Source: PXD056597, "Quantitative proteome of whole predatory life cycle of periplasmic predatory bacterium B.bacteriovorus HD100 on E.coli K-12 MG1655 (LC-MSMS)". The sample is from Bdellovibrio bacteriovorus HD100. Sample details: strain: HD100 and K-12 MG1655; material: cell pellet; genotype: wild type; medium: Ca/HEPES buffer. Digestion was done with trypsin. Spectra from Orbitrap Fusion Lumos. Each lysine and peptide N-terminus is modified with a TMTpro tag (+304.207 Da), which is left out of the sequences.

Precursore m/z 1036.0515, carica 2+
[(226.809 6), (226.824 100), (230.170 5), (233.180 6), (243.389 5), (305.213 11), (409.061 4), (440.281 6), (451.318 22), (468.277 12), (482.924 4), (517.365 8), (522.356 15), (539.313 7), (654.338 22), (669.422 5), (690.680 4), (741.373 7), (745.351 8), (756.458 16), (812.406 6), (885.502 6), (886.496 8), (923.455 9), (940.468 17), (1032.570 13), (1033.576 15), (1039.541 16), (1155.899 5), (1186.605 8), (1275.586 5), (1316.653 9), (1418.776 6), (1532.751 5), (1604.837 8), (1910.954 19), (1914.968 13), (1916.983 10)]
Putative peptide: YADSAQVFESFAK, very strong
Modifications: only the fixed ones; Chemical formula: C83[13C]14H145N17[15N]4O28; Share of listed intensity explained: 45%; Source protein: Adventurous gliding motility protein U (B9G79_14345, A0A1Z3NB59); Protein positions: 688-700; Protein's organism: Bdellovibrio bacteriovorus; Order taken from the database: none
Peak assignments: {"305.213": "cleaved tag", "440.281": "a1", "451.318": "y1", "468.277": "b1", "522.356": "y2", "539.313": "b2", "654.338": "b3", "669.422": "y3", "741.373": "b4", "756.458": "y4", "812.406": "b5", "885.502": "y5", "940.468": "b6", "1032.570": "y6", "1033.576": "y6 13C", "1039.541": "b7", "1186.605": "b8"}